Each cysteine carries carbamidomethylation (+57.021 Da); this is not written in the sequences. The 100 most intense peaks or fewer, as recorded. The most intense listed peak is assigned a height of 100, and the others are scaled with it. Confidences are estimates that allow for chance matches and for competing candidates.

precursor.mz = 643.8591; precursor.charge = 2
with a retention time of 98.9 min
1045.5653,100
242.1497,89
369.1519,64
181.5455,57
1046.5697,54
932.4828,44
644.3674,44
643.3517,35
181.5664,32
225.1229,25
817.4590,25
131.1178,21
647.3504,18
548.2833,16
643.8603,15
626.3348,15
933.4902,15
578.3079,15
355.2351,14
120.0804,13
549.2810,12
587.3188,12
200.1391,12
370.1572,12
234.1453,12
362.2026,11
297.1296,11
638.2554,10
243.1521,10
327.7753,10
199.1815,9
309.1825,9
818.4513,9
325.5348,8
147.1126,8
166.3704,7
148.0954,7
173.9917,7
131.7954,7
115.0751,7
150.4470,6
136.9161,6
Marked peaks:
- y1, 147.1126
- b2-NH3, 225.1229
- y2, 234.1453
- b2, 242.1497
- b2+i, 243.1521
- b3, 355.2351
- y4, 362.2026
- y5, 548.2833
- y11-H2O^2, 578.3079
- y11^2, 587.3188
- parent^2, 643.8603
- y6, 647.3504
- y8, 817.4590
- y9, 932.4828
- y9+i, 933.4902
- y10, 1045.5653
- y10+i, 1046.5697
ID: IQLDGLVWGASK
ID confidence: 0.99
Other contenders: none close
PTMs: none | Molecular formula: C59H95N15O17 | Theoretical neutral mass: 1285.7030 Da | Share of listed intensity explained: 53% | Backbone bonds with an ion: 9 of 11 | Source protein: Elongation factor 1-delta (Eef1d, P57776) | Observed mass: 1285.704 Da | Cleavage: one end was not made by the enzyme | Order not shown by the fragments: G5-L6, G9-A10

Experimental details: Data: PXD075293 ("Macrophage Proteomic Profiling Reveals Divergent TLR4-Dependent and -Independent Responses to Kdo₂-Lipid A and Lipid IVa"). Sampled organism(s): Mus musculus. Immortalized mouse bone-marrow-derived macrophages were stimulated with hexa-acylated Kdo2-lipid A or tetra-acylated lipid IVa extracellularly, by transfection, or by Pam3CSK4 priming followed by transfection (non-canonical inflammasome stimulation), and profiled by label-free proteomics. These runs are a pilot comparing acyloxyacyl hydrolase (AOAH) knockout and wild-type macrophages under double stimulation with Kdo2-lipid A. The sample: strain: immortalized bone-marrow-derived macrophages (iBMDM); material: cells; genotype: wild type; treatment: Pam3CSK4 priming then transfected Kdo2-lipid A (double stimulation); time: 6 h priming then 24 h transfection. The proteins were cleaved with trypsin. Tandem mass spectra were obtained on LTQ Orbitrap Elite by means of HCD fragmentation.